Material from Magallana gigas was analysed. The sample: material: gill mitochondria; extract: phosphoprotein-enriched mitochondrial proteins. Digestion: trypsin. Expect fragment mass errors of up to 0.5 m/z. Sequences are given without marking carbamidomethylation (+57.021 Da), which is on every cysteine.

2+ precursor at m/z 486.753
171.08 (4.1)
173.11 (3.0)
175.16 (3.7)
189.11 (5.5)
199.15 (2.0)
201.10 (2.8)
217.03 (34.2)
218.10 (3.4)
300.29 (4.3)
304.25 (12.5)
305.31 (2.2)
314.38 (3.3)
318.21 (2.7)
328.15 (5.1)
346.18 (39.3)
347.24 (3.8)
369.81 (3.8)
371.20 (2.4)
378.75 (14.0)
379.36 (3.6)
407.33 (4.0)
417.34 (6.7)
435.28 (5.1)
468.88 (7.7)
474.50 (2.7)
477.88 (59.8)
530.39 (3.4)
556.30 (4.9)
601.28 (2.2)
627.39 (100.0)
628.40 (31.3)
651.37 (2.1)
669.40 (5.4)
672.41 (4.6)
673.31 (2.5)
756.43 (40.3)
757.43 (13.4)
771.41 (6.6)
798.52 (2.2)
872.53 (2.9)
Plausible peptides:
- TDEPLLER (confidence 0.99)
Modifications: none | Elemental formula: C41H69N11O16 | Monoisotopic mass: 971.4924 Da | Intensity explained: 85% | Cleavages seen: 6 of 7 | Order not shown by the fragments: T1-D2
Fragment matches: 175.16 -> y1 +R | 304.25 -> y2 +E | 417.34 -> y3 +L | 530.39 -> y4 +L | 627.39 -> y5 +P | 314.38 -> y5^2 | 756.43 -> y6 +E | 378.75 -> y6^2 | 217.03 -> b2 +TD | 346.18 -> b3 +E | 556.30 -> b5 +PL | 669.40 -> b6 +L | 798.52 -> b7 +E | 199.15 -> b2-H2O | 328.15 -> b3-H2O | 651.37 -> b6-H2O | 189.11 -> a2 | 318.21 -> a3 | 477.88 -> p-H2O^2 | 628.40 -> y5 13C | 757.43 -> y6 13C